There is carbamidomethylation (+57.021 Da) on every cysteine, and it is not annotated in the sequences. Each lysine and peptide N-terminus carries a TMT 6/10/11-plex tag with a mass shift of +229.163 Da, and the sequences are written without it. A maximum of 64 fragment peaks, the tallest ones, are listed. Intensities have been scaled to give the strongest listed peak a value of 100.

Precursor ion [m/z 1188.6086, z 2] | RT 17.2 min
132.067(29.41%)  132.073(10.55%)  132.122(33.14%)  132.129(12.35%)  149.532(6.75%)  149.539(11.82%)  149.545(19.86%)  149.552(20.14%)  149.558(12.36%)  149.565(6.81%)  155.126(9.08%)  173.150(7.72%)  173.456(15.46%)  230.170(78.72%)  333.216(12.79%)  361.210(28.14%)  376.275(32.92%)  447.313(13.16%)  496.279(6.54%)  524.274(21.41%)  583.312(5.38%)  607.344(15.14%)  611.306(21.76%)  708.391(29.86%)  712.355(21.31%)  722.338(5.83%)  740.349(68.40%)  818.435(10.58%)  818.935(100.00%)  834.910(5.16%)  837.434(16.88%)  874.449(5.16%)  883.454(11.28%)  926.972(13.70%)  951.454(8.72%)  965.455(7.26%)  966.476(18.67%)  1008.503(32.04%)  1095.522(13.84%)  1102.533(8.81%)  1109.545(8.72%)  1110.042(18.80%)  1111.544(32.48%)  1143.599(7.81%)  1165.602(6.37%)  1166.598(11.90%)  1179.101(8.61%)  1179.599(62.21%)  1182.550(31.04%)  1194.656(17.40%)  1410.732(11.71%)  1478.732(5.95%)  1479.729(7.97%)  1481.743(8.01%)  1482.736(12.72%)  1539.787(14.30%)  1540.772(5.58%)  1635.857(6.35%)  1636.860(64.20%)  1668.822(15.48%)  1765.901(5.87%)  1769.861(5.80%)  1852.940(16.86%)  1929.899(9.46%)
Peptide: MYSEPKSEEETCAK
Assignment confidence: secure, 99%
Modifications: only the fixed ones
Molecular formula: C93[13C]12H169N20[15N]3O34S2
Theoretical neutral mass: 2375.1957 Da
Error: +2.9 ppm
Share of listed intensity explained: 70%
Bonds covered: 12 of 13
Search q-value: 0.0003
Source protein: A-kinase anchor protein 3 (AKAP3, O75969)
Measured neutral mass: 2375.203 Da
Fragment ions: 818.935 y10++, 230.170 intact tag, 740.349 b4+, 1636.860 y10+, 1179.599 precursor-H2O++, 376.275 y1+, 1008.503 y13++, 1182.550 y8+, 708.391 y4+, 361.210 b1+, 611.306 b3+, 524.274 b2+, 712.355 a4+, 966.476 y6+, 1194.656 b6+, 837.434 y5+, 1852.940 y12+, 1668.822 b10+, 607.344 y3+, 1539.787 b9+, 1095.522 y7+, 926.972 y12++, 447.313 y2+, 333.216 a1+, 1410.732 b8+, 883.454 y11++, 1929.899 b12+, 965.455 b12++, 496.279 a2+, 1765.901 y11+, 722.338 b4-H2O+, 1769.861 b11+, 583.312 a3+, 874.449 y11-H2O++, 834.910 b10++

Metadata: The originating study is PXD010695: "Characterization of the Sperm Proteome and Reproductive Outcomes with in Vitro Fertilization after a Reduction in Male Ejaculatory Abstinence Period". Species of origin: Homo sapiens. Conditions of this sample: material: sperm from semen; clinical group: normal. The digestion used trypsin. The fragmentation method was HCD, and the measurements were made on Orbitrap Fusion.